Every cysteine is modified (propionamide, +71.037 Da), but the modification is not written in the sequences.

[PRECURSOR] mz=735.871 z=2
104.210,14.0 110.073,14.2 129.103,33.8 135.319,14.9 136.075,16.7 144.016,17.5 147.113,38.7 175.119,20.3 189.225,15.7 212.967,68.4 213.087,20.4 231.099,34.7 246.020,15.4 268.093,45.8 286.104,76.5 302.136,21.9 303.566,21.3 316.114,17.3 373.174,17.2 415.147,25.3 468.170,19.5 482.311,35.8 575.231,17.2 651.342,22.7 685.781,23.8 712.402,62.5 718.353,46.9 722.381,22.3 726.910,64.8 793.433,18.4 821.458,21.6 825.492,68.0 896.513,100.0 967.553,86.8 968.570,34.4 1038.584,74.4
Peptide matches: {"DSTEAAAITEHVVK": "90%"}
Molecular formula: C62H103N17O24 | Monoisotopic mass: 1469.7362 Da | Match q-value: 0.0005 | Taxon: Bos taurus
Ions assigned:
104.210,14.0(?) 110.073,14.2(imm. H) 129.103,33.8(y1-H2O) 135.319,14.9(?) 136.075,16.7(?) 144.016,17.5(?) 147.113,38.7(y1) 175.119,20.3(?) 189.225,15.7(?) 212.967,68.4(?) 213.087,20.4(TE-H2O internal) 231.099,34.7(TE internal) 246.020,15.4(?) 268.093,45.8(?) 286.104,76.5(b3-H2O) 302.136,21.9(TEA internal) 303.566,21.3(?) 316.114,17.3(?) 373.174,17.2(TEAA internal) 415.147,25.3(b4-H2O) 468.170,19.5(?) 482.311,35.8(y4) 575.231,17.2(b6) 651.342,22.7(?) 685.781,23.8(?) 712.402,62.5(y6) 718.353,46.9(?) 722.381,22.3(?) 726.910,64.8(?) 793.433,18.4(?) 821.458,21.6(?) 825.492,68.0(y7) 896.513,100.0(y8) 967.553,86.8(y9) 968.570,34.4(?) 1038.584,74.4(y10)

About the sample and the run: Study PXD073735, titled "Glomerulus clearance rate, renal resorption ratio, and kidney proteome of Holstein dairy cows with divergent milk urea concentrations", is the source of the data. The material is from Bos taurus. Sample details: strain: German Holstein; material: kidney cortex and medulla; medium: total mixed ration, 15% crude protein. Proteins were cut into peptides with trypsin. Source instrument: Q Exactive HF.